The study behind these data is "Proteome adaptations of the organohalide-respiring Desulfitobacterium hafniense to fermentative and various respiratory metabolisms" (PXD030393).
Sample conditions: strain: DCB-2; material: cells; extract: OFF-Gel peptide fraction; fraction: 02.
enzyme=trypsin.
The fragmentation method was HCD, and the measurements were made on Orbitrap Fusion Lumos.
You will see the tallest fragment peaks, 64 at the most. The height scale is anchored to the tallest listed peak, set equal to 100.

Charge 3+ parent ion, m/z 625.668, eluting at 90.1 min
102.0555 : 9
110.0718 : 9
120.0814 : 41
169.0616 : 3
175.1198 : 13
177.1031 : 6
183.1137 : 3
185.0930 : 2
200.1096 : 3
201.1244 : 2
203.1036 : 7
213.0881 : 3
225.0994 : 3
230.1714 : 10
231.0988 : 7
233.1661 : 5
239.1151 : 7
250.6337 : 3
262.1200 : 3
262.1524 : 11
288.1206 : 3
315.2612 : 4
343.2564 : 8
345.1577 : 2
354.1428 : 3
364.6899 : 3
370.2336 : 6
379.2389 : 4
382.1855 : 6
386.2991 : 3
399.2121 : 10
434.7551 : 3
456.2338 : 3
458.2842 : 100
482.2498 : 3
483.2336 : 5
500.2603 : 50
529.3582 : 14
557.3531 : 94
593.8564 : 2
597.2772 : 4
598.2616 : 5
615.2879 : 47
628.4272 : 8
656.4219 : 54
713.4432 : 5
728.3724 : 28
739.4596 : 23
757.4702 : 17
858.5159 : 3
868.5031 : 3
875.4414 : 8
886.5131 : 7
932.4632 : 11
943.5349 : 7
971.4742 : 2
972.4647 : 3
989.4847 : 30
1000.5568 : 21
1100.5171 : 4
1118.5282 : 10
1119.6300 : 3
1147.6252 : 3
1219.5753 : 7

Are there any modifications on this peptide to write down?
Reportable modification: yes; a TMT 6/10/11-plex tag on the N-terminus.

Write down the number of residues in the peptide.
Peptide length = 15 residues.

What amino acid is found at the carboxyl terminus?
Residue: arginine (R).

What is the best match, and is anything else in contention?
(+229.16)-LDVVTEGGFIDTHSR
Estimated confidence: very high

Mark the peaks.
458.2842 (b2) | 557.3531 (b3) | 656.4219 (b4) | 500.2603 (y4) | 615.2879 (y5) | 120.0814 (immonium F) | 989.4847 (y9) | 728.3724 (y6) | 739.4596 (b5-H2O) | 1000.5568 (b8) | 757.4702 (b5) | 529.3582 (a3) | 175.1198 (y1) | 262.1524 (y2) | 932.4632 (y8) | 230.1714 (whole tag) | 1118.5282 (y10) | 399.2121 (y3) | 102.0555 (immonium E) | 110.0718 (immonium H) | 875.4414 (y7) | 628.4272 (a4) | 343.2564 (b1) | 203.1036 (internal-TE-CO) | 943.5349 (b7) | 1219.5753 (y11) | 231.0988 (internal-TE) | 239.1151 (internal-TH) | 886.5131 (b6) | 382.1855 (y3-NH3) | 598.2616 (y5-NH3) | 483.2336 (y4-NH3) | 597.2772 (y5-H2O) | 1100.5171 (y10-H2O) | 315.2612 (a1) | 288.1206 (internal-TEG) | 1119.6300 (a9) | 262.1200 (internal-GGF) | 858.5159 (a6) | 482.2498 (y4-H2O) | 213.0881 (internal-TE-H2O) | 225.0994 (internal-HS) | 183.1137 (internal-VT-H2O) | 972.4647 (y9-NH3) | 364.6899 (y6++) | 1147.6252 (b9) | 250.6337 (y4++) | 354.1428 (internal-DTH) | 200.1096 (y3++) | 868.5031 (b6-H2O) | 201.1244 (internal-VT) | 971.4742 (y9-H2O)